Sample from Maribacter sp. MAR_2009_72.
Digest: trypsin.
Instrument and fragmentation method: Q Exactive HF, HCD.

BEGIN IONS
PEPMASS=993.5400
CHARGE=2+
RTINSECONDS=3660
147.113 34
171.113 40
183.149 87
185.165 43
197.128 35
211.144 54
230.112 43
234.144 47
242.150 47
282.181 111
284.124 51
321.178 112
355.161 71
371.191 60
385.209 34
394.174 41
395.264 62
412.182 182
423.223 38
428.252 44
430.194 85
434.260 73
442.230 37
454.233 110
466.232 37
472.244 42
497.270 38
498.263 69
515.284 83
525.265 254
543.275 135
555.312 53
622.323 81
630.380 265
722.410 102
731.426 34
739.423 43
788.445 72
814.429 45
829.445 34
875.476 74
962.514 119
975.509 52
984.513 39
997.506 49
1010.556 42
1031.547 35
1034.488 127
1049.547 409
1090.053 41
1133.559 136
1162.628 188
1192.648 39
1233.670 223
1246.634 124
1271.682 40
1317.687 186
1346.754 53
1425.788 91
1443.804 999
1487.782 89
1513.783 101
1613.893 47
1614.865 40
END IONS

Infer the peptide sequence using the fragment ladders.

The 2+ precursor ion, m/z 993.5400, has neutral mass 1985.065 Da.

y fragments, read from the C-terminus, starting with one water and one proton (19.018):
y1 147.113: +128.095 = K
y2 234.144: +87.031 = S
y3 321.178: +87.034 = S
y4 434.260: +113.082 = L/I
y6 630.380: +196.120 = a gap (could be P + V, in either order)
y7 731.426: +101.046 = T
y8 788.445: +57.019 = G
y9 875.476: +87.031 = S
y10 962.514: +87.038 = S
y11 1049.547: +87.033 = S
y12 1162.628: +113.081 = L/I
y13 1233.670: +71.042 = A
y14 1346.754: +113.084 = L/I
y15 1443.804: +97.050 = P
y17 1613.893: +170.089 = a gap (could be A + V, or G + L/I, in either order)
Gap from the last y ion to MH+: 372.18 = a gap, not read here

b ladder, starting at 1.007 for a proton, read from the N-terminus:
b ion 430.194: +429.187 = a gap, not read here
b ion 543.275: +113.081 = L/I

Given the precursor mass, the b ion at 430.194 and the y ion at 1613.893 break bonds that are 57.01 apart: G

That gives [372.18 Da]GLPLALSSSGT[196.120 Da]LSSK; these steps do not settle the rest. Each L may be isoleucine.

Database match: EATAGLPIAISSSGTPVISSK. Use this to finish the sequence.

The gap of 372.18 is EATA, calculated 372.164.
The gap of 196.120 is PV, calculated 196.121.
Calculated mass 1985.068 Da; observed 1985.065 Da.

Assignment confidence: very high
Ion assignments: 147.11 -> y1, 171.11 -> internal-GL, 183.15 -> internal-LP-CO, 197.13 -> internal-PV, 211.14 -> internal-LP, 230.11 -> internal-TAG, 234.14 -> y2, 242.15 -> internal-AGL, 282.18 -> internal-PIA, 284.12 -> b3-H2O, 321.18 -> y3, 355.16 -> b4-H2O, 395.26 -> internal-LPIA, 412.18 -> b5-H2O, 430.19 -> b5, 434.26 -> y4, 515.28 -> a6, 525.27 -> b6-H2O, 543.28 -> b6, 622.32 -> b7-H2O, 630.38 -> y6, 722.41 -> y15++, 731.43 -> y7, 788.45 -> y8, 875.48 -> y9, 962.51 -> y10, 1031.55 -> y11-H2O, 1049.55 -> y11, 1162.63 -> y12, 1233.67 -> y13, 1346.75 -> y14, 1425.79 -> y15-H2O, 1443.80 -> y15, 1613.89 -> y17